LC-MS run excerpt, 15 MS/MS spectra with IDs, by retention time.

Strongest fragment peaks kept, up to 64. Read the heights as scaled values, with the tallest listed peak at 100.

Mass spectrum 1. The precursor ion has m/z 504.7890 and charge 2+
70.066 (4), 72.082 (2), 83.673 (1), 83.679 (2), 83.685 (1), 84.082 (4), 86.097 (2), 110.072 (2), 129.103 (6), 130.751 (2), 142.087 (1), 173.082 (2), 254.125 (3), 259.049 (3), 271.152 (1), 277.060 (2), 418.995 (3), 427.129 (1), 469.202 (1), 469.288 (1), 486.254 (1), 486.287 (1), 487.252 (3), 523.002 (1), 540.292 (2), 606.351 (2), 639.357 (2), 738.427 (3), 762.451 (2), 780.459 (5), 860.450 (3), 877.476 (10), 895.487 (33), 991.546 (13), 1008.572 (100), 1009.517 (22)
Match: NRVVHRDL [90%]
Matched peaks: 72.08 [imm. V] | 86.10 [imm. L/I] | 110.07 [imm. H] | 254.13 [b2-NH3] | 271.15 [b2] | 469.29 [b4] | 540.29 [y4] | 606.35 [b5] | 639.36 [y5] | 738.43 [y6] | 762.45 [b6] | 860.45 [b7-NH3] | 877.48 [b7] | 1008.57 [parent]

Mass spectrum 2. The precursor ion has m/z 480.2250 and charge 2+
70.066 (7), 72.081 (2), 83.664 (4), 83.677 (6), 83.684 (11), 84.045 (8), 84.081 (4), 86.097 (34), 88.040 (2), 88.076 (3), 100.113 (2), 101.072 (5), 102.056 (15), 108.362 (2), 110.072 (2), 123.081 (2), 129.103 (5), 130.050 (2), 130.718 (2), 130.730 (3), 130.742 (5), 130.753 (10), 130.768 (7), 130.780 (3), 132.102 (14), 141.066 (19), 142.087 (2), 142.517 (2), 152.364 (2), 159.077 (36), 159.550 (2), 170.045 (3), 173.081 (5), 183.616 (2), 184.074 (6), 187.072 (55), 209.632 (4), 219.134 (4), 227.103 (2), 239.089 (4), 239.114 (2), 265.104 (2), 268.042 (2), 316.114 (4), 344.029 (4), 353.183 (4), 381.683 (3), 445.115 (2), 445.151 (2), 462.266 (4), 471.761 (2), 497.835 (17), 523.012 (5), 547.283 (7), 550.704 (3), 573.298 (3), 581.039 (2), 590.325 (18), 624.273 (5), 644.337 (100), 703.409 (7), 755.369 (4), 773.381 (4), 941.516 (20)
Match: GEEPGRDSL [98%]
Matched peaks: 70.07 [imm. P] | 84.05 [imm. E-H2O] | 86.10 [imm. L/I] | 88.04 [imm. D] | 102.06 [imm. E] | 132.10 [y1] | 159.08 [a2] | 187.07 [b2] | 219.13 [y2] | 227.10 [internal EP] | 316.11 [b3] | 547.28 [y5] | 644.34 [y6] | 755.37 [y7-H2O] | 773.38 [y7]

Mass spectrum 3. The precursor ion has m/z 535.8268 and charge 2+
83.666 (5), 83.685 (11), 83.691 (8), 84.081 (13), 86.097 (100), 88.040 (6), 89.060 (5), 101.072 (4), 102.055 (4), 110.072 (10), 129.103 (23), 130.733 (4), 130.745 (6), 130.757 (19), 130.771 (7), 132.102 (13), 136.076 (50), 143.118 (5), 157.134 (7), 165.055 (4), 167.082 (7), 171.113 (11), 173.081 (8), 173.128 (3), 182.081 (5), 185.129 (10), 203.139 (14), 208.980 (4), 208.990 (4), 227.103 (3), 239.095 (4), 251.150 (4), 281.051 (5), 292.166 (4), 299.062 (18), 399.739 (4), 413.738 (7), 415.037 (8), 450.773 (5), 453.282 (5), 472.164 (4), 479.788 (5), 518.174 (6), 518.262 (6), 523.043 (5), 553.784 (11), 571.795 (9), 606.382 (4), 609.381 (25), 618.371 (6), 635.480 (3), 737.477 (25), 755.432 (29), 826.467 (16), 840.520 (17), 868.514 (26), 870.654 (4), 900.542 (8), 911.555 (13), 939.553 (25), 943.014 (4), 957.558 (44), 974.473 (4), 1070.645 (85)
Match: LGYKRHLAL [99%]
Matched peaks: 84.08 [imm. K-NH3] | 86.10 [imm. L/I] | 110.07 [imm. H] | 132.10 [y1] | 136.08 [imm. Y] | 143.12 [a2] | 171.11 [b2] | 185.13 [y2-H2O] | 203.14 [y2] | 251.15 [internal HL] | 292.17 [internal YK] | 450.77 [y7^2+] | 453.28 [y4] | 609.38 [y5] | 618.37 [b5] | 737.48 [y6] | 755.43 [b6] | 840.52 [a7] | 868.51 [b7] | 900.54 [y7] | 911.56 [a8] | 939.55 [b8] | 957.56 [y8] | 1070.65 [parent]

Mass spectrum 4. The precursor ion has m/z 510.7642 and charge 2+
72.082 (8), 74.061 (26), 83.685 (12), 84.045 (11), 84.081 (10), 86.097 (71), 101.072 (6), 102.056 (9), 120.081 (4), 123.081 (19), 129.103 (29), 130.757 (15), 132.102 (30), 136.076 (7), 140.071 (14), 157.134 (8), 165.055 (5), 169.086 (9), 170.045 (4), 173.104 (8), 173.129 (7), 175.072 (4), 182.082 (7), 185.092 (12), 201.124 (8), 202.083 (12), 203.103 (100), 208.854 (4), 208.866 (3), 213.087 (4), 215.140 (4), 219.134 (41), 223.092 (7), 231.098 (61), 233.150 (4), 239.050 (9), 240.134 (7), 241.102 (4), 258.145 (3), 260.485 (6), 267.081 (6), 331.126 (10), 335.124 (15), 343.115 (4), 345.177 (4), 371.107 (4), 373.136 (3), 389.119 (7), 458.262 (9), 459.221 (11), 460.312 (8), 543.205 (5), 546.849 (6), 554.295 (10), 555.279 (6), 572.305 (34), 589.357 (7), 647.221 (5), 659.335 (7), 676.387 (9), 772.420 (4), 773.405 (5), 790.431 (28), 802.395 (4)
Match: TENSEKISL [99%]
Matched peaks: 74.06 [a1] | 84.05 [imm. E-H2O] | 84.08 [imm. K-NH3] | 86.10 [imm. L/I] | 102.06 [imm. E] | 132.10 [y1] | 201.12 [y2-H2O] | 202.08 [internal NS] | 203.10 [a2] | 213.09 [b2-H2O] | 219.13 [y2] | 231.10 [b2] | 240.13 [internal EK-H2O] | 258.15 [internal EK] | 331.13 [internal ENS] | 345.18 [internal SEK] | 458.26 [internal SEKI] | 459.22 [internal NSEK] | 460.31 [y4] | 543.21 [b5-H2O] | 589.36 [y5] | 676.39 [y6] | 772.42 [y7-H2O] | 773.41 [y7-NH3] | 790.43 [y7] | 802.40 [b7]

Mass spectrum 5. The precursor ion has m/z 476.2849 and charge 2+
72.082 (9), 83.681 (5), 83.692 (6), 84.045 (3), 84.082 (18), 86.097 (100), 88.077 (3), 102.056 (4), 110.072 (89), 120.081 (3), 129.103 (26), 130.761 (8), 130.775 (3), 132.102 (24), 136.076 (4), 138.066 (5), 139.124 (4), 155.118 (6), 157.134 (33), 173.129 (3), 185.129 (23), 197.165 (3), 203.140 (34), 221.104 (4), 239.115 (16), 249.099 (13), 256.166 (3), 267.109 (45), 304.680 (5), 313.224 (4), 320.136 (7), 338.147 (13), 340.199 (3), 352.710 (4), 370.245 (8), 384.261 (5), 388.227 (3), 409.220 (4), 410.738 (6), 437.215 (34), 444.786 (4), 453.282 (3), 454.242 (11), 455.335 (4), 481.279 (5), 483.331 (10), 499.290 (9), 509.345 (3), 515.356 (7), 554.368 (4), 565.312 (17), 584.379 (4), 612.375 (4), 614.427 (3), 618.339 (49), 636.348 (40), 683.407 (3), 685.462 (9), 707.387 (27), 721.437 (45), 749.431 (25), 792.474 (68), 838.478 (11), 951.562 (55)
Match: HEAVKAIAL [99%]
Matched peaks: 72.08 [imm. V] | 84.05 [imm. E-H2O] | 84.08 [imm. K-NH3] | 86.10 [imm. L/I] | 102.06 [imm. E] | 110.07 [imm. H] | 132.10 [y1] | 185.13 [y2-H2O] | 203.14 [y2] | 239.12 [a2] | 249.10 [b2-H2O] | 256.17 [internal AIA] | 267.11 [b2] | 313.22 [internal KAI] | 320.14 [b3-H2O] | 338.15 [b3] | 370.25 [internal AVKA] | 384.26 [internal KAIA] | 409.22 [a4] | 410.74 [b8^2+] | 437.22 [b4] | 515.36 [y5] | 565.31 [b5] | 614.43 [y6] | 618.34 [b6-H2O] | 636.35 [b6] | 685.46 [y7] | 721.44 [a7] | 749.43 [b7] | 951.56 [parent]

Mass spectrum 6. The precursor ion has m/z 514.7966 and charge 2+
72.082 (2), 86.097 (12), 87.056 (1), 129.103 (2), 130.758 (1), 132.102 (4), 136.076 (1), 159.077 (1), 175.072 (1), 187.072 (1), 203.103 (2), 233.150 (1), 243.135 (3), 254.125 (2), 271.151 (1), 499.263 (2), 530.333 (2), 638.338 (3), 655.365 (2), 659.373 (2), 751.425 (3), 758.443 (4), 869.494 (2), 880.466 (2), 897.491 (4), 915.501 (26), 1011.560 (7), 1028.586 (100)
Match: NRVERLEL [99%]
Matched peaks: 72.08 [imm. V] | 86.10 [imm. L/I] | 87.06 [a1] | 132.10 [y1] | 243.14 [y2-H2O] | 254.13 [b2-NH3] | 271.15 [b2] | 499.26 [b4] | 530.33 [y4] | 638.34 [b5-NH3] | 655.37 [b5] | 659.37 [y5] | 751.43 [b6-NH3] | 758.44 [y6] | 869.49 [a7] | 880.47 [b7-NH3] | 897.49 [b7] | 1028.59 [parent]

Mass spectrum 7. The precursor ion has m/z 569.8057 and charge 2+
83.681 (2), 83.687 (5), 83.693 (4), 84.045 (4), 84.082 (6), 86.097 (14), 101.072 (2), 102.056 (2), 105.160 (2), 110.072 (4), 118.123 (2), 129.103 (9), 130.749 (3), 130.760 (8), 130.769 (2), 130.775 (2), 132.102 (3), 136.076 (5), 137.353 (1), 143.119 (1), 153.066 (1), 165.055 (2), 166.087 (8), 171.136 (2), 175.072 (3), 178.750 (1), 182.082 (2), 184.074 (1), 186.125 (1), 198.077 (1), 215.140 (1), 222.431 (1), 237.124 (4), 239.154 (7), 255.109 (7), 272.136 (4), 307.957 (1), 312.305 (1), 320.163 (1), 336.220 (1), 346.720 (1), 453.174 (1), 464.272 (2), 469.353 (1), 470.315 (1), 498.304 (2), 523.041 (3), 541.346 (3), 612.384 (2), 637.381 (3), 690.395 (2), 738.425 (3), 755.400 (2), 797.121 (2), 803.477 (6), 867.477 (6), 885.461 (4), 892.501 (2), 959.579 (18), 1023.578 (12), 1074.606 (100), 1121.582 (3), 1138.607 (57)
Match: DRLLRTM(ox)AF [99%]
Matched peaks: 86.10 [imm. L/I] | 166.09 [y1] | 237.12 [y2] | 255.11 [b2-NH3] | 272.14 [b2] | 320.16 [y3-CH4SO] | 498.30 [b4] | 637.38 [b5-NH3] | 690.40 [y6-CH4SO] | 738.43 [b6-NH3] | 803.48 [y7-CH4SO] | 867.48 [y7] | 885.46 [b7-NH3] | 959.58 [y8-CH4SO] | 1023.58 [y8] | 1138.61 [parent]

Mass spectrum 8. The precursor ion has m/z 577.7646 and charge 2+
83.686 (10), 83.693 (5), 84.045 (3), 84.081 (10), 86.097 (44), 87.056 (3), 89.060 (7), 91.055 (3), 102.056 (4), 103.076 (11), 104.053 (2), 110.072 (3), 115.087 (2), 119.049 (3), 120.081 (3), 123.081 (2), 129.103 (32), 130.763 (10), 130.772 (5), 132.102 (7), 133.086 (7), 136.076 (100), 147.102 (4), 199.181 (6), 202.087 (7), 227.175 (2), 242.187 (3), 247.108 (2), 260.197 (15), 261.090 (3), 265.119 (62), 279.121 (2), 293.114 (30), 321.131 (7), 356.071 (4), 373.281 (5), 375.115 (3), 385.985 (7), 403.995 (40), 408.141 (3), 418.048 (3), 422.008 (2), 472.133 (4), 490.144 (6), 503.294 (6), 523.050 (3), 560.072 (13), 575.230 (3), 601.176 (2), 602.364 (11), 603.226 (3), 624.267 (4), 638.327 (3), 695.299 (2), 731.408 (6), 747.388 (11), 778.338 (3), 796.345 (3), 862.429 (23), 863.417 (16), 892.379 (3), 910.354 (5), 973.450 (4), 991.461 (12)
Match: YEDGSDDLKL [99%]
Matched peaks: 84.05 [imm. E-H2O] | 84.08 [imm. K-NH3] | 86.10 [imm. L/I] | 102.06 [imm. E] | 132.10 [y1] | 136.08 [imm. Y] | 242.19 [y2-H2O] | 260.20 [y2] | 265.12 [a2] | 293.11 [b2] | 373.28 [y3] | 375.12 [internal DGSD] | 408.14 [b3] | 747.39 [y7] | 973.45 [y9-H2O] | 991.46 [y9]

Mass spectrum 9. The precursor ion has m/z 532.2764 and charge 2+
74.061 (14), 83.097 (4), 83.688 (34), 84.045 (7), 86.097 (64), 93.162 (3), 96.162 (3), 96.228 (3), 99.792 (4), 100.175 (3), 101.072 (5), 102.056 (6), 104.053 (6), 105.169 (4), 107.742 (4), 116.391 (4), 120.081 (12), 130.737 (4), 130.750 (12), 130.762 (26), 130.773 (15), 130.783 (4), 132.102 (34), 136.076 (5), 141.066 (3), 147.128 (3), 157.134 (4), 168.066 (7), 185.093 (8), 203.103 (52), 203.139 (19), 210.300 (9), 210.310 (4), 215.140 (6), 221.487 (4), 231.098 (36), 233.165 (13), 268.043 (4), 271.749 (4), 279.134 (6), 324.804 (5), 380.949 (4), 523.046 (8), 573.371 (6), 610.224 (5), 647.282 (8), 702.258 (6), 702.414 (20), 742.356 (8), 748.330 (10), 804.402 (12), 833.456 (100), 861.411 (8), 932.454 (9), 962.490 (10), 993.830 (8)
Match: TEMERTLAL [99%]
Matched peaks: 74.06 [a1] | 84.05 [imm. E-H2O] | 86.10 [imm. L/I] | 102.06 [imm. E] | 104.05 [imm. M] | 132.10 [y1] | 203.10 [a2] | 203.14 [y2] | 215.14 [internal TL] | 231.10 [b2] | 573.37 [y5] | 647.28 [b5] | 702.41 [y6] | 748.33 [b6] | 833.46 [y7] | 861.41 [b7] | 932.45 [b8] | 962.49 [y8]

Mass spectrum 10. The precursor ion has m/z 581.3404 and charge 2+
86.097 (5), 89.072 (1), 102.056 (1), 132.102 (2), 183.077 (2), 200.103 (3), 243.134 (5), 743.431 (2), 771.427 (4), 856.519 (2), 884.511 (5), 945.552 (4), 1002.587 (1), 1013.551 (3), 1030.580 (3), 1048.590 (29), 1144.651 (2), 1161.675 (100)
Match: AQYRRLLEL [90%]
Matched peaks: 86.10 [imm. L/I] | 102.06 [imm. E] | 132.10 [y1] | 183.08 [b2-NH3] | 200.10 [b2] | 243.13 [y2-H2O] | 771.43 [b6-NH3] | 884.51 [b7-NH3] | 945.55 [y7-NH3] | 1002.59 [a8] | 1013.55 [b8-NH3] | 1030.58 [b8] | 1161.68 [parent]

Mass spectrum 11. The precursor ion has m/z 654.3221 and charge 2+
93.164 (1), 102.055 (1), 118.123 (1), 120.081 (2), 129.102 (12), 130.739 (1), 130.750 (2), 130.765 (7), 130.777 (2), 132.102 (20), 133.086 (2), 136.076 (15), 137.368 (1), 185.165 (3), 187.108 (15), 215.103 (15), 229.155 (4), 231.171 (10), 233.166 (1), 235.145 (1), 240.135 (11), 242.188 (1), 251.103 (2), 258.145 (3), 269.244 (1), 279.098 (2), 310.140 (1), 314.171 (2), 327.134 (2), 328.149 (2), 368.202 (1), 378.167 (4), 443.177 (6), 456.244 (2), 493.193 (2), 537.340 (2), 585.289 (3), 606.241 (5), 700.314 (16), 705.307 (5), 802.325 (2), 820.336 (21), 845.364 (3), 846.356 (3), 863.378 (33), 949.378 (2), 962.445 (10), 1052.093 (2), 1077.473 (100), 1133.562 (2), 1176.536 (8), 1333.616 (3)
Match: KEPTEDYVDVL [99%]
Matched peaks: 102.06 [imm. E] | 132.10 [y1] | 136.08 [imm. Y] | 187.11 [internal VD-CO] | 215.10 [internal VD] | 231.17 [y2] | 240.14 [b2-H2O] | 251.10 [internal DY-CO] | 258.15 [b2] | 279.10 [internal DY] | 310.14 [internal EPT-H2O] | 314.17 [internal VDV] | 328.15 [internal EPT] | 378.17 [internal DYV] | 443.18 [internal PTED] | 456.24 [b4] | 493.19 [internal DYVD] | 585.29 [b5] | 606.24 [internal PTEDY] | 700.31 [b6] | 705.31 [internal PTEDYV] | 845.36 [b7-H2O] | 846.36 [b7-NH3] | 863.38 [b7] | 962.45 [b8] | 1077.47 [b9] | 1176.54 [b10]

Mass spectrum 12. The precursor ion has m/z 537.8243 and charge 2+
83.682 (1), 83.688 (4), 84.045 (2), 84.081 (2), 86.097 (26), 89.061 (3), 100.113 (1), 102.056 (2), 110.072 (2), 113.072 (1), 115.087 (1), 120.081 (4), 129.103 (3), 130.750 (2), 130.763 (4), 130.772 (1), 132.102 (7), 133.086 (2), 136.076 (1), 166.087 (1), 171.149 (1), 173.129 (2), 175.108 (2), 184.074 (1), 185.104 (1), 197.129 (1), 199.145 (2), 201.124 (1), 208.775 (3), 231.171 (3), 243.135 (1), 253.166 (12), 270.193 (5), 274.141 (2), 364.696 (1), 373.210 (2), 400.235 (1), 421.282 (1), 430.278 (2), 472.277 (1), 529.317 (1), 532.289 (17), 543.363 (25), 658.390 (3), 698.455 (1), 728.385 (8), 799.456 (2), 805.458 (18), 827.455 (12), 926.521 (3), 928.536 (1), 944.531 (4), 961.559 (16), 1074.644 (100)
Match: LRFDGRVVL [99%]
Matched peaks: 86.10 [imm. L/I] | 120.08 [imm. F] | 132.10 [y1] | 171.15 [internal VV-CO] | 199.15 [internal VV] | 231.17 [y2] | 253.17 [b2-NH3] | 270.19 [b2] | 364.70 [b6-NH3^2+] | 373.21 [b6^2+] | 400.24 [b3-NH3] | 472.28 [b8^2+] | 529.32 [parent-NH3^2+] | 532.29 [b4] | 543.36 [y5] | 658.39 [y6] | 728.39 [b6-NH3] | 805.46 [y7] | 827.46 [b7-NH3] | 926.52 [b8-NH3] | 944.53 [y8-NH3] | 961.56 [y8] | 1074.64 [parent]

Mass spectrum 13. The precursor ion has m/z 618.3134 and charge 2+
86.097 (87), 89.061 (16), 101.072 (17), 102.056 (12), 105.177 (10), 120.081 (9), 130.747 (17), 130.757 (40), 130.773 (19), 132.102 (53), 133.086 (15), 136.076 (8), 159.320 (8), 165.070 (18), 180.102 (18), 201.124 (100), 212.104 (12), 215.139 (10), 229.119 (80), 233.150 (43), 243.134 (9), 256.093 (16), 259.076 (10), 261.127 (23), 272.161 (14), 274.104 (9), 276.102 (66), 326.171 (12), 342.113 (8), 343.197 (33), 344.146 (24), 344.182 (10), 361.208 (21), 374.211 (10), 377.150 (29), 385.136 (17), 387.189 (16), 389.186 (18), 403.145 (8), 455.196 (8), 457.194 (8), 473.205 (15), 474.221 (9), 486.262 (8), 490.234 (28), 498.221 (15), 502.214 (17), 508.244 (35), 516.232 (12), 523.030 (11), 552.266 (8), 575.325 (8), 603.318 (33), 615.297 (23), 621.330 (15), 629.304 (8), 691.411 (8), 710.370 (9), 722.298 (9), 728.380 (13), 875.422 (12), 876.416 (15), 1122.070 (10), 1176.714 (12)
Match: VEDSALLM(ox)QTL [99%]
Matched peaks: 86.10 [imm. L/I] | 101.07 [imm. Q] | 102.06 [imm. E] | 132.10 [y1] | 201.12 [a2] | 215.14 [y2-H2O] | 229.12 [b2] | 233.15 [y2] | 256.09 [internal DSA-H2O] | 261.13 [internal LM(ox)] | 272.16 [internal SAL] | 274.10 [internal DSA] | 276.10 [internal M(ox)Q] | 343.20 [y3-H2O] | 344.15 [b3] | 344.18 [y3-NH3] | 361.21 [y3] | 374.21 [internal LLM(ox)] | 377.15 [internal M(ox)QT] | 387.19 [internal DSAL] | 389.19 [internal LM(ox)Q] | 403.15 [internal EDSA] | 474.22 [a5] | 490.23 [y4-H2O] | 502.21 [b5] | 508.24 [y4] | 603.32 [y5-H2O] | 615.30 [b6] | 621.33 [y5] | 710.37 [b7-H2O] | 728.38 [b7] | 875.42 [b8]

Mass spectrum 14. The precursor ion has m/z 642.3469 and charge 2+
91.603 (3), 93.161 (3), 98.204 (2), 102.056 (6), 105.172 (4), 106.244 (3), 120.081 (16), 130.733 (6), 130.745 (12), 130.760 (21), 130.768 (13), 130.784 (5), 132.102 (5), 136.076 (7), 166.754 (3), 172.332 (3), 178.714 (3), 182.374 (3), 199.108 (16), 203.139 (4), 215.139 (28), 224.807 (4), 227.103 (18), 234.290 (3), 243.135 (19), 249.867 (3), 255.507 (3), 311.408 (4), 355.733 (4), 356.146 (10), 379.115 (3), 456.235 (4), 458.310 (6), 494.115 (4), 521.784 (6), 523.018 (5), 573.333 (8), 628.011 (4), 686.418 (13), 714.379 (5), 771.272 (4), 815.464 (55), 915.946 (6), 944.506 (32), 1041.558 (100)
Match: LEPEELDRVAL [99%]
Matched peaks: 102.06 [imm. E] | 132.10 [y1] | 199.11 [internal EP-CO] | 203.14 [y2] | 215.14 [a2] | 227.10 [internal EP] | 243.14 [b2] | 356.15 [internal EPE] | 458.31 [y4] | 573.33 [y5] | 686.42 [y6] | 815.46 [y7] | 944.51 [y8] | 1041.56 [y9]

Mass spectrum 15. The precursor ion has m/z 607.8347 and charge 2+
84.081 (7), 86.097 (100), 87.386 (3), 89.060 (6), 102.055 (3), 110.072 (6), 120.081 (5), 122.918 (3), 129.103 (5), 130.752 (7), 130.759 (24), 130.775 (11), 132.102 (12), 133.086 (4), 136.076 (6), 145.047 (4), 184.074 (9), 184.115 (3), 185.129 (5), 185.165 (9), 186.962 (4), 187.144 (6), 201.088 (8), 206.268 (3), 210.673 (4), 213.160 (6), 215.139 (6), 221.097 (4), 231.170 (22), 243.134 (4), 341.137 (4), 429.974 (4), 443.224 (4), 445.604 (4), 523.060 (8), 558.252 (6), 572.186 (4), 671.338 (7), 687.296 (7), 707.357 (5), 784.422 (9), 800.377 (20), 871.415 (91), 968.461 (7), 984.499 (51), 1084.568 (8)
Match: AENKDEIALVL [99%]
Matched peaks: 84.08 [imm. K-NH3] | 86.10 [imm. L/I] | 102.06 [imm. E] | 132.10 [y1] | 185.13 [internal IA] | 201.09 [b2] | 213.16 [y2-H2O] | 215.14 [internal EI-CO] | 231.17 [y2] | 243.13 [internal EI] | 443.22 [b4] | 558.25 [b5] | 687.30 [b6] | 800.38 [b7] | 871.42 [b8] | 984.50 [b9]

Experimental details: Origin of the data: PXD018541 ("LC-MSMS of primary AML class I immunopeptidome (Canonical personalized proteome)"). Taxonomy: Homo sapiens. Conditions of this sample: material: leukemic blasts; clinical group: acute myeloid leukemia; extract: MHC class I peptides. Digestion enzyme: none used. The data come from Q Exactive HF.